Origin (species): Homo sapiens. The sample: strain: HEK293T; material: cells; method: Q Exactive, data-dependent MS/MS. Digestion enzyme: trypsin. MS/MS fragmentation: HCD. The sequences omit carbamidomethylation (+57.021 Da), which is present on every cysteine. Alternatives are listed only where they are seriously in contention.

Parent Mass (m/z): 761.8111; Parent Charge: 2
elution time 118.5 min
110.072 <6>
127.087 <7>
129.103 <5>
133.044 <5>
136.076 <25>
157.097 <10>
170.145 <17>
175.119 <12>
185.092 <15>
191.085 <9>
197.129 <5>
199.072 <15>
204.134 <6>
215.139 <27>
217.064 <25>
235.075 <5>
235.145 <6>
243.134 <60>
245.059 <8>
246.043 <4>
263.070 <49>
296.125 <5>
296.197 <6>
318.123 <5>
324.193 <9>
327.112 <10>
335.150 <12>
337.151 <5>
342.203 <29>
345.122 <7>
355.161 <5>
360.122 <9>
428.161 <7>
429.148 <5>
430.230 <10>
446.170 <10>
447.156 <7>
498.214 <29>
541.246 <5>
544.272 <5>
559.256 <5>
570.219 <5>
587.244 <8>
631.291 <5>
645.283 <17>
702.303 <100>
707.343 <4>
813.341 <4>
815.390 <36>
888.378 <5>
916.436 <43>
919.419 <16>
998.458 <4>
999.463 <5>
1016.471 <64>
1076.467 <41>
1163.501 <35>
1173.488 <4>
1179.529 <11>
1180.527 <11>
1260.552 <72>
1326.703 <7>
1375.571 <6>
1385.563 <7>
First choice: M[+15.9949]DPSCTIGFYCR
Match confidence: 99%
PTMs: oxidation on M1 | Formula: C63H95N17O21S3 | Theoretical neutral mass: 1521.6051 Da | Mass error: +1.7 ppm | Intensity explained: 62% | Bonds covered: 11 of 11 | From protein: Cysteine protease ATG4C (ATG4C, Q96DT6) | Residues: 378-389 | Organism: Homo sapiens | Observed mass: 1521.608 Da | Order not shown by the fragments: none
Interpreted peaks:
y(1)+	175.12
y(2)+	335.15
y(3)+	498.21
y(4)+	645.28
y(5)+	702.30
y(6)+	815.39
y(7)+	916.44
y(8)+	1076.47
y(9)+	1163.50
y(10)+	1260.55
y(11)+	1375.57
b(2)+	263.07
b(3)+	360.12
b(4)+	447.16
y(2)-NH3+	318.12
b(2)-CH4SO+	199.07
b(2)-H2O+	245.06
b(3)-CH4SO+	296.13
b(4)-H2O+	429.15
a(2)+	235.08
int. PS-CO	157.10
int. PS	185.09
int. TI-H2O	197.13
int. TI	215.14
int. PSC-H2O	327.11
int. PSC	345.12
int. PSCT	446.17
int. PSCTI	559.26
immonium C(cam)	133.04
immonium Y	136.08